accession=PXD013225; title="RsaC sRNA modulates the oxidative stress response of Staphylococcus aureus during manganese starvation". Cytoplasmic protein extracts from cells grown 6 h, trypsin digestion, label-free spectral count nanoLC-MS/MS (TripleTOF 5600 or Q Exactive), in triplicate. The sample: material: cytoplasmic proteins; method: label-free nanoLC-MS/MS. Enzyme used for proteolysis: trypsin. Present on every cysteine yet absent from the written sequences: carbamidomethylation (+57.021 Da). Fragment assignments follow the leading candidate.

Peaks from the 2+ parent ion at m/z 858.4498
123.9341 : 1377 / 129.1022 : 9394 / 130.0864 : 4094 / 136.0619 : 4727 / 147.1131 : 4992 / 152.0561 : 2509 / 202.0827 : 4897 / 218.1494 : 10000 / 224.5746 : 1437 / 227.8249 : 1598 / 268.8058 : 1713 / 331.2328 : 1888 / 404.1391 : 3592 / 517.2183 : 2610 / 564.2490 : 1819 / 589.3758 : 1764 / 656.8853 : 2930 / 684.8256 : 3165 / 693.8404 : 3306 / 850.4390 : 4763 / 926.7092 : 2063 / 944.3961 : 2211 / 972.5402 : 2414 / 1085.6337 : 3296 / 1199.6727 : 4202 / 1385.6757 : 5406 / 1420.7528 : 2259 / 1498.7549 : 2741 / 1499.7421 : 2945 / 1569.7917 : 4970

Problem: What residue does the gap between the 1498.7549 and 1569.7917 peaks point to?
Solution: Difference 71.0368, in line with alanine (A) (residue mass 71.0371).

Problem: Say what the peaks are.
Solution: y1 +K = 147.11, y2 +A = 218.15, y3 +L = 331.23, y8 = 972.54, y9 +I = 1085.63, y10 +N = 1199.67, y11²⁺ +L = 656.89, b2 +SN = 202.08, b4 +SD = 404.14, b5 +L = 517.22, b12 = 1385.68, b13 +L = 1498.75, b14 +A = 1569.79, y1-H2O = 129.10, y1-NH3 = 130.09, b12-NH3²⁺ = 684.83

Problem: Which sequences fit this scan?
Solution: SNSDLNIERINELAK (99%)

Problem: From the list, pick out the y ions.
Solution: y1, y2, y3, y8, y9, y10 and y11.

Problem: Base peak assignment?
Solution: The ion y2 gives the peak at m/z 218.1494; it corresponds to the last 2 residues (AK), charge 1+.

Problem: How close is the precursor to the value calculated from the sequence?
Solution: Taking 858.4498 as the calculated m/z, the error equals 0.0 ppm.

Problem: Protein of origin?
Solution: UPF0291 protein SAV1341 (SAV1341, P60074), residues 2 to 16.